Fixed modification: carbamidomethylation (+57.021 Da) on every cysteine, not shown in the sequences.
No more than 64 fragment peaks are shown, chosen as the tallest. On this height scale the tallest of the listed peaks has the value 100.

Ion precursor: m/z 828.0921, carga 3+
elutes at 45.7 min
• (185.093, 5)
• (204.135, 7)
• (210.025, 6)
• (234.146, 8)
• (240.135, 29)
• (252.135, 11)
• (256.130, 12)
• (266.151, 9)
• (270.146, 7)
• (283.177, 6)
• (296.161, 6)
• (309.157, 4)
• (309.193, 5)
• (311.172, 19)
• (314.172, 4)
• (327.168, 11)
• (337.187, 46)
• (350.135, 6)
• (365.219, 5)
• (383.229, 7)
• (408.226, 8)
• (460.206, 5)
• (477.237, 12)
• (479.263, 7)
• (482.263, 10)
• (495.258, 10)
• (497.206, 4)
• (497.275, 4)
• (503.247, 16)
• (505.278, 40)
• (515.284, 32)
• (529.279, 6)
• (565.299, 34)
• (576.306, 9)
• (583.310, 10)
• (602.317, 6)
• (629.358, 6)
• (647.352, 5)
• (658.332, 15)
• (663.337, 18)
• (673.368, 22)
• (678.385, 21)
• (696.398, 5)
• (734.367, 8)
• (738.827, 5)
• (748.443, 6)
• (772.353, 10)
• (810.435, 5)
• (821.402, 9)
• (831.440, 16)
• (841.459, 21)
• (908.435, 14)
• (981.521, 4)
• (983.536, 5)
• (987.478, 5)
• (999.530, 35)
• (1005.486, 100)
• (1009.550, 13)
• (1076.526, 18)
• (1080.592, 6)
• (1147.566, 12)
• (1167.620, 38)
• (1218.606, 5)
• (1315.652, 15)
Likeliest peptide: SAPAPAPAPAPAPAPAAAPSSASVQDSK
Confidence in the match: 0.99
Competing matches: nothing close
Modifications: none | Elemental formula: C108H172N30O37 | Calculated mass: 2481.2500 Da | Explained intensity: 63% | Cleavages seen: 16 of 27 | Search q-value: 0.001 | From protein: Rhodanese domain-containing protein (CHLRE_05g247450v5, A0A2K3DS48) | Protein positions: 847-874 | Taxon: Chlamydomonas reinhardtii | Peptide ends: one end was not made by the enzyme
Peak annotations:
185.093,internal PS
234.146,y_2
240.135,internal APA
256.130,b_3
266.151,internal PAP
309.157,b_4-H2O
311.172,internal APAA
327.168,b_4
337.187,internal APAP
408.226,internal PAPAA
460.206,y_4-NH3
477.237,y_4
479.263,internal PAPAAA
495.258,b_6
503.247,y_10^2+
505.278,internal PAPAPA
576.306,y_5
658.332,y_14^2+
734.367,y_7
821.402,y_8
831.440,b_10
908.435,y_9
981.521,b_12-H2O
987.478,y_10-H2O
999.530,b_12
1005.486,y_10
1076.526,y_11
1147.566,y_12
1167.620,b_14
1218.606,y_13
1315.652,y_14

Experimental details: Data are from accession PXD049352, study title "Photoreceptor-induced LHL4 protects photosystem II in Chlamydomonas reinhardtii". Biological source: Chlamydomonas reinhardtii. Protease used: trypsin. Mass spectrometer used: Orbitrap Exploris 480.